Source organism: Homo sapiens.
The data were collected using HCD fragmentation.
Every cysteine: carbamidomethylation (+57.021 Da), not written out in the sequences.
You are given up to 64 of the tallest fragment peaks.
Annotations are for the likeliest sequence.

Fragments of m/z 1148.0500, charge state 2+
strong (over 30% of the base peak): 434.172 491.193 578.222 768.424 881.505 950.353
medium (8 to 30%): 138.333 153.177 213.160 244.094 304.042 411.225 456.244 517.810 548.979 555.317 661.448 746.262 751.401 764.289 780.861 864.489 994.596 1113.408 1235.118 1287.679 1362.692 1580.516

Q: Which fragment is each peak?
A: 434.172 y4, 491.193 y5 +G, 578.222 y6 +S, 764.289 y8 +GE, 950.353 y10 +GE, 1113.408 y11 +Y, 213.160 b2 +IV, 456.244 b4 +EN, 555.317 b5 +V, 768.424 b7 +NV, 881.505 b8 +I, 994.596 b9 +I, 751.401 b7-NH3, 864.489 b8-NH3, 244.094 int. EN

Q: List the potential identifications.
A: IVENVNVIISTYGEGESGPM(ox)GN
How sure: 99%